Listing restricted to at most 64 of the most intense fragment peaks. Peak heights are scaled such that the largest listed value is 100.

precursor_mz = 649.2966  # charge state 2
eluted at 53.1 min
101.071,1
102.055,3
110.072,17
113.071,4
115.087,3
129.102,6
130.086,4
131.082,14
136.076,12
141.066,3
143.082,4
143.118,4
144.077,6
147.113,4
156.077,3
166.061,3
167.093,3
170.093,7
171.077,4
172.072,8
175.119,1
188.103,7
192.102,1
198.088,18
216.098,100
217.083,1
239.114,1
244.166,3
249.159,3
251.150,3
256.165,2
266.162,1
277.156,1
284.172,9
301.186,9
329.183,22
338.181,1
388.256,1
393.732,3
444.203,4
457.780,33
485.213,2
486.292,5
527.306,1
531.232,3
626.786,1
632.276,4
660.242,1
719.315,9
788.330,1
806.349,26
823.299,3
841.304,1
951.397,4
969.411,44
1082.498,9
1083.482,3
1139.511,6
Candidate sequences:
1. [Carbamidomethyl]-TGIYSSTSC[Carbamidomethyl]HK, 90%
PTMs: carbamidomethylation on the N-terminus and carbamidomethylation on C9
Monoisotopic mass: 1296.5769 Da
Error: +1.4 ppm
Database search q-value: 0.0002
Protein match: Pro-cathepsin H (CTSH, P09668)
Protein positions: 264-274
Neutral mass: 1296.579 Da
Fragment ions: b2 216.098; y8 969.411; y7 806.349; b3 329.183; b2-H2O 198.088; imm(H) 110.072; a1 131.082; imm(Y) 136.076; y9 1082.498; y6 719.315; a3 301.186; y2 284.172; a2 188.103; y1-H2O 129.102; y10 1139.511; y5 632.276; y1 147.113; y8-H2O 951.397; y3 444.203; y1-NH3 130.086; int IY-CO 249.159; y4 531.232; y8^2 485.213; y2-H2O 266.162; int IY 277.156; y7-H2O 788.330

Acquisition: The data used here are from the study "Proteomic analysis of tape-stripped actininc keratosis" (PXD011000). The specimen is from Homo sapiens. The proteins were cleaved with trypsin. These are HCD spectra acquired on Q Exactive.